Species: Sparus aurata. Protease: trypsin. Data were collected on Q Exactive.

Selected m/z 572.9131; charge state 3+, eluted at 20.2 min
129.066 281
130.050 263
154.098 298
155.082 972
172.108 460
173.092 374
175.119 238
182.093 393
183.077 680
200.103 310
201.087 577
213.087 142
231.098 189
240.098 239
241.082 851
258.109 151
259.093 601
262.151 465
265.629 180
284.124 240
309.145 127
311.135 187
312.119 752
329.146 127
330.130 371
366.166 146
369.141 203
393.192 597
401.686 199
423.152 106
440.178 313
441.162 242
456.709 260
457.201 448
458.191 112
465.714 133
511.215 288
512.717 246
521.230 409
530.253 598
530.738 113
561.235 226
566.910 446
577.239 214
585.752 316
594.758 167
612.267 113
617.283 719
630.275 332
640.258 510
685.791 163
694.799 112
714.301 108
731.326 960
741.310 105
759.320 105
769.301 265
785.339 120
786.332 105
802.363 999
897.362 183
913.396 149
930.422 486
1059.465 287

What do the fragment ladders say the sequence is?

The precursor, m/z 572.9131 with charge state 3+, has neutral mass 1715.717 Da.

y ions, from the C-terminus, starting at water plus a proton (19.018):
y1 175.119: +156.101 = R
y2 262.151: +87.032 = S
y3 393.192: +131.041 = M
y4 530.253: +137.061 = H
y5 617.283: +87.030 = S
y6 731.326: +114.043 = N
y7 802.363: +71.037 = A
y8 930.422: +128.059 = Q
y9 1059.465: +129.043 = E
Interval from the last y ion to the full peptide (MH+): 657.26 = unidentified residues

b series (read from the N-terminus; start 1.007, a proton):
b2 200.103: +199.096 = a gap, perhaps A + Q
b3 329.146: +129.043 = E
b4 458.191: +129.045 = E

Joining the ladders at b 458.191 and y 1059.465: 200.08 = a gap, perhaps A + E

What the steps support is (199.096 Da)EE(200.08 Da)EQANSHMSR; they leave the rest open.

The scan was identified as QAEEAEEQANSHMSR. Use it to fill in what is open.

The gap of 199.096 is QA, calculated 199.096.
The gap of 200.08 is AE, calculated 200.080.
Calculated mass 1715.717 Da; observed 1715.717 Da.

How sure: 99%
Peak assignments:
* 172.108 = a2
* 173.092 = internal-AE-CO
* 175.119 = y1
* 182.093 = b2-H2O
* 183.077 = b2-NH3
* 200.103 = b2
* 201.087 = internal-AE
* 231.098 = internal-EE-CO
* 240.098 = internal-EQ-H2O
* 241.082 = internal-EE-H2O
* 258.109 = internal-EQ
* 259.093 = internal-EE
* 262.151 = y2
* 265.629 = y4 2+
* 309.145 = y5 2+
* 311.135 = b3-H2O
* 312.119 = b3-NH3
* 329.146 = b3
* 330.130 = internal-AEE
* 366.166 = y6 2+
* 393.192 = y3
* 401.686 = y7 2+
* 440.178 = b4-H2O
* 441.162 = b4-NH3
* 456.709 = y8-H2O 2+
* 457.201 = y8-NH3 2+
* 458.191 = b4
* 465.714 = y8 2+
* 511.215 = b5-H2O
* 521.230 = y9-H2O 2+
* 530.253 = y4
* 566.910 = precursor-H2O 3+
* 585.752 = y10-H2O 2+
* 594.758 = y10 2+
* 617.283 = y5
* 630.275 = y11 2+
* 640.258 = b6-H2O
* 685.791 = y12-H2O 2+
* 694.799 = y12 2+
* 714.301 = y6-NH3
* 731.326 = y6
* 759.320 = y13 2+
* 769.301 = b7-H2O
* 785.339 = y7-NH3
* 802.363 = y7
* 897.362 = b8-H2O
* 913.396 = y8-NH3
* 930.422 = y8
* 1059.465 = y9